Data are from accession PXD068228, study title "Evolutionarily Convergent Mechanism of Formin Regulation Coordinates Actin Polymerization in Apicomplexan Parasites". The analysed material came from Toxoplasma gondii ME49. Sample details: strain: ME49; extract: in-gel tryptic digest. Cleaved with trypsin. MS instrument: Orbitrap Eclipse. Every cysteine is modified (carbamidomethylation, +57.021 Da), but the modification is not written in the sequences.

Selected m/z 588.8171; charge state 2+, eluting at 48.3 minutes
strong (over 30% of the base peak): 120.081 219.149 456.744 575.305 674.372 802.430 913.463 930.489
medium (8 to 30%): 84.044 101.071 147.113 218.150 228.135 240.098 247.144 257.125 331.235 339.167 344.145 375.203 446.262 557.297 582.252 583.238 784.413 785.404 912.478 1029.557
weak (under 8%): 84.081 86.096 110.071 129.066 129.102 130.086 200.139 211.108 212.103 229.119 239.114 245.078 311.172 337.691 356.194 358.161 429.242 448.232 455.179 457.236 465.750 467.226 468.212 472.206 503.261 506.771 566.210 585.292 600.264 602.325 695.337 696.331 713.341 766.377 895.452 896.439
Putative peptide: FVQQVEDIAK (very strong)
Formula: C53H85N13O17
Theoretical neutral mass: 1175.6186 Da
Precursor error: +0.9 ppm
Backbone bonds with an ion: 9 of 9
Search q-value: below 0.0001
Source protein: FACT complex subunit (FACT140, A0A125YHC4)
Location: 944-953
Measured neutral mass: 1175.620 Da
Order taken from the database: none
Peak labels: [(147.113, "y1"), (218.150, "y2"), (331.235, "y3"), (446.262, "y4"), (575.305, "y5"), (674.372, "y6"), (337.691, "y6²⁺"), (802.430, "y7"), (930.489, "y8"), (465.750, "y8²⁺"), (1029.557, "y9"), (247.144, "b2"), (375.203, "b3"), (503.261, "b4"), (602.325, "b5"), (129.102, "y1-H2O"), (130.086, "y1-NH3"), (200.139, "y2-H2O"), (557.297, "y5-H2O"), (784.413, "y7-H2O"), (785.404, "y7-NH3"), (912.478, "y8-H2O"), (913.463, "y8-NH3"), (456.744, "y8-H2O²⁺"), (457.236, "y8-NH3²⁺"), (506.771, "y9-NH3²⁺"), (219.149, "a2"), (211.108, "int(VE-H2O)"), (228.135, "int(VQ)"), (229.119, "int(VE)"), (245.078, "int(ED)"), (257.125, "int(QQ)"), (344.145, "int(VED)"), (356.194, "int(VQQ)"), (358.161, "int(EDI)"), (472.206, "int(QVED)"), (84.044, "imm. E-H2O"), (84.081, "imm. K-NH3"), (86.096, "imm. L/I"), (101.071, "imm. Q"), (120.081, "imm. F")]